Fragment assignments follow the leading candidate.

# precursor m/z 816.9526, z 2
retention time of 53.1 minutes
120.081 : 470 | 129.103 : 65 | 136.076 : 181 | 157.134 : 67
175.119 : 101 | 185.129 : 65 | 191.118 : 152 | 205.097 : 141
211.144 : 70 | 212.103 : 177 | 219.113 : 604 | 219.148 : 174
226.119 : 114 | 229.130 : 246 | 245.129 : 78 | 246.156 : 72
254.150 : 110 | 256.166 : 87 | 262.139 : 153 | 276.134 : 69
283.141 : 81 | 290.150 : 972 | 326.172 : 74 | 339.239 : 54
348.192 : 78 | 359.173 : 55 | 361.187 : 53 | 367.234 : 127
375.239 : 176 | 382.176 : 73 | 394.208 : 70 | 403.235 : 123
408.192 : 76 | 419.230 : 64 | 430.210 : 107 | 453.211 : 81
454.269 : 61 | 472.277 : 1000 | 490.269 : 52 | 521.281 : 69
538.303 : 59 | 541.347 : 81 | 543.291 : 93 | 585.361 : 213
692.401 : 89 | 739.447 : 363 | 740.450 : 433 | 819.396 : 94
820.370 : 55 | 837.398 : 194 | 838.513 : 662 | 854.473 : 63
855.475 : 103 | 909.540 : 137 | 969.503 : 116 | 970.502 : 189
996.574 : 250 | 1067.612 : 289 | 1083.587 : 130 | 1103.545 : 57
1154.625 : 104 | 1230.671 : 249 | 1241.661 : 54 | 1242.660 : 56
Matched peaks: {"120.081": "imm F", "129.103": "y1-H2O", "136.076": "imm Y", "157.134": "int. AL-CO", "185.129": "int. AL", "191.118": "a2", "211.144": "int. LP", "219.113": "b2", "226.119": "int. APG", "254.150": "int. PGV", "256.166": "int. AAL", "262.139": "y2", "290.150": "b3", "326.172": "int. PLD", "348.192": "int. ALY", "367.234": "int. PGVL", "375.239": "a4", "403.235": "b4", "419.230": "int. AALY", "454.269": "y4-H2O", "472.277": "y4", "585.361": "y5", "909.540": "y9", "996.574": "y10", "1067.612": "y11", "1230.671": "y12"}
Ranking:
- FAALYASAPGVLPLDK - firm, 99%
Modifications: none; Elemental formula: C78H121N17O21; Share of listed intensity explained: 55%; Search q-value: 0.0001; Protein: Uncharacterized protein (MXAN_6116, Q1CZC2); Position in protein: 170-185; Species: Myxococcus xanthus; Measured neutral mass: 1631.891 Da; Stretches of unproven order: F1-A2, A8-V11, P13-L14, D15-K16
Looks chimeric with: FGANSAIDDPTPVVAR, 2+, precursor 815.41. Ions: y1 175.119, b2 205.097, y2 246.156, b3 276.134, y5 541.347, y7 739.447, y8 854.473, y9 969.503

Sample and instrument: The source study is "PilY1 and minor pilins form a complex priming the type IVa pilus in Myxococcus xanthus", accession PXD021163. In terms of species, the sample is from Myxococcus xanthus DK 1622. Sample conditions: strain: DK1622 derivative. Digest: trypsin. The experiment used Q Exactive as its mass spectrometer.